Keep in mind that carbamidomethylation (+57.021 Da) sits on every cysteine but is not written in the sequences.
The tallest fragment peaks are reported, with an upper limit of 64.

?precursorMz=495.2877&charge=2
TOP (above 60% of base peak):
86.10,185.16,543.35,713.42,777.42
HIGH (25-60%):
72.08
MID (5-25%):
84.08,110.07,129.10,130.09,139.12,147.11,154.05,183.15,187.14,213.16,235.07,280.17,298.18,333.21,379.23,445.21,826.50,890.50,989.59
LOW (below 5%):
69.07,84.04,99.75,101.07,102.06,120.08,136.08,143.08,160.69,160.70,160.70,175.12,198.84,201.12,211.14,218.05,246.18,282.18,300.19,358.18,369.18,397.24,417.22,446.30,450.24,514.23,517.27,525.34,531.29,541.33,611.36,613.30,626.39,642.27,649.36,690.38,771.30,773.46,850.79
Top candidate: VISM(ox)PISVK
Reliability: firm, 99%
Also possible: none found
Molecular formula: C44H80N10O13S | Matched intensity: 84% | Cleavages seen: 8 of 8 | Neutral mass: 988.561 Da
Annotation:
mz,ion
72.08,Imm-V
84.08,Imm-K-NH3
86.10,Imm-L/I
129.10,y1-H2O
130.09,y1-NH3
147.11,y1
183.15,internal PI-CO
185.16,a2
201.12,internal IS
211.14,internal PI
213.16,b2
235.07,internal SM(ox)
246.18,y2
280.17,internal PIS-H2O
282.18,b3-H2O
298.18,internal PIS
300.19,b3
333.21,y3
358.18,internal M(ox)PI
397.24,internal PISV
445.21,internal ISM(ox)P
446.30,y4
525.34,y5-H2O
543.35,y5
626.39,y6-CH4SO
690.38,y6
713.42,y7-CH4SO
777.42,y7
826.50,y8-CH4SO
890.50,y8

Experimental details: The sample was taken from Schistosoma mansoni. The sample: material: esophageal fragment of adult worm; time: adult, 45 days after mouse infection. Proteins were cut into peptides with trypsin. Spectrometer: Q Exactive HF.